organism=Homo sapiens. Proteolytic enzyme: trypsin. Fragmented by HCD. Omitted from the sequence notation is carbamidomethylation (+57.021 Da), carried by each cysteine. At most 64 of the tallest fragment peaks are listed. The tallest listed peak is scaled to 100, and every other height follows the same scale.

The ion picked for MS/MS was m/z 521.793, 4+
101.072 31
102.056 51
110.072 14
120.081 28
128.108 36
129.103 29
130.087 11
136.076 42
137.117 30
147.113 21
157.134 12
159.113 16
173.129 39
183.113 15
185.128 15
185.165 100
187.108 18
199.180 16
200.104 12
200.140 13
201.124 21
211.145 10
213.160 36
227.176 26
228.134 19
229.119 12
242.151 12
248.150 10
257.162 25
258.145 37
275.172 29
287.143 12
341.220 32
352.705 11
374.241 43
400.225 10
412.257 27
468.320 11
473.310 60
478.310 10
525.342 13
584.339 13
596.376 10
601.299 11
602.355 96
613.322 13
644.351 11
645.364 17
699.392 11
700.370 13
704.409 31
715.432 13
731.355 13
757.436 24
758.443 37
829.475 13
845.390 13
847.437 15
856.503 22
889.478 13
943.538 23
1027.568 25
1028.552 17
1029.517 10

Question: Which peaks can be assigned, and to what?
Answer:
  101.072 immonium Q
  102.056 immonium E
  129.103 y1-H2O
  130.087 y1-NH3
  147.113 y1
  157.134 internal AL-CO
  185.128 internal AL
  185.165 a2
  200.104 internal QA
  200.140 internal NI-CO
  201.124 internal VE-CO
  213.160 b2
  228.134 internal NI
  229.119 internal VE
  242.151 internal IQ
  257.162 y2-H2O
  258.145 y2-NH3
  275.172 y2
  341.220 b3
  374.241 y3
  412.257 b4
  473.310 y4
  525.342 b5
  584.339 y5-H2O
  596.376 b6
  602.355 y5
  715.432 y6
  829.475 y7
  1027.568 b10

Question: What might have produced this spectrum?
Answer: VIQALAMKGDVENIEVVQK [99%]

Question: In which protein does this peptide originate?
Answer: Leucine-rich PPR motif-containing protein, mitochondrial (LRPPRC, P42704), residues 1145 to 1163.

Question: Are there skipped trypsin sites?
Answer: Missed after K8; count 1.